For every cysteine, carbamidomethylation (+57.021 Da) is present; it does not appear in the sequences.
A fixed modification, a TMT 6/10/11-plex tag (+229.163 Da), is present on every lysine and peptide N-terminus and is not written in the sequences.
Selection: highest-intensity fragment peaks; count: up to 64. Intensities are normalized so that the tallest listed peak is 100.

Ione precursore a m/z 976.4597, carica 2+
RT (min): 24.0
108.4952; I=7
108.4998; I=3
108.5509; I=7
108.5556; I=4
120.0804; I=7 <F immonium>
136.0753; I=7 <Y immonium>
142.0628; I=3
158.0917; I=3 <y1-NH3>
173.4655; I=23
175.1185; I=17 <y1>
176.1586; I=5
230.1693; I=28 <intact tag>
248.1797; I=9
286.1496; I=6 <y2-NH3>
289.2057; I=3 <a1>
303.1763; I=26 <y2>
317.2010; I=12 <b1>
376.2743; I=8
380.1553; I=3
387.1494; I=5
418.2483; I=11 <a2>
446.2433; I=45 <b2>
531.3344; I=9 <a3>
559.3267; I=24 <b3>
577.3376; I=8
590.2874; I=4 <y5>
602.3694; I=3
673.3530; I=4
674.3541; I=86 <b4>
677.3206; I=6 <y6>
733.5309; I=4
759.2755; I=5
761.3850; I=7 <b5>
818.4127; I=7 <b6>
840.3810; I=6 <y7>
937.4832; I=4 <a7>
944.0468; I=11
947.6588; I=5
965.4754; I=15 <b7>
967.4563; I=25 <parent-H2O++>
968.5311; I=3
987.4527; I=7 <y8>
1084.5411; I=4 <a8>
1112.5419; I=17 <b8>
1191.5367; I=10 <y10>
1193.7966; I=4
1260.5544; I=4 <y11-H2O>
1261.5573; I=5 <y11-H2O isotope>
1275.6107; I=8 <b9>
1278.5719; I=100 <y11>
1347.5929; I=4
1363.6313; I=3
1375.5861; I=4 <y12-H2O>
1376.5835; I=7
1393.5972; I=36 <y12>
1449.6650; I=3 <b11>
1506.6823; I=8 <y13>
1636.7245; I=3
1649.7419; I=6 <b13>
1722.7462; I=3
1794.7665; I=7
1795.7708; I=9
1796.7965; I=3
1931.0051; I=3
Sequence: SEIN(+0.98)SGFFYSSAEQR
Estimated probability: 99%
Modifications: deamidation on N4
Calculated monoisotopic mass: 1950.9162 Da
Error: -5.8 ppm
Intensity explained: 77%
Bond coverage: 13 of 14
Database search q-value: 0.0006

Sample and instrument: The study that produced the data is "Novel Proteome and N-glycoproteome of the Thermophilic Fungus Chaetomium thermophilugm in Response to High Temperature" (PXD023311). The specimen is from Thermochaetoides thermophila. The sample: strain: CGMCC 3.17990; material: mycelium; medium: CCM medium; time: 3 days growth; temperature: 30, 50 and 55 °C mixed in one TMT set; fraction: 9. The enzyme used for digestion was trypsin. Note that the data were acquired on Q Exactive Plus with HCD fragmentation.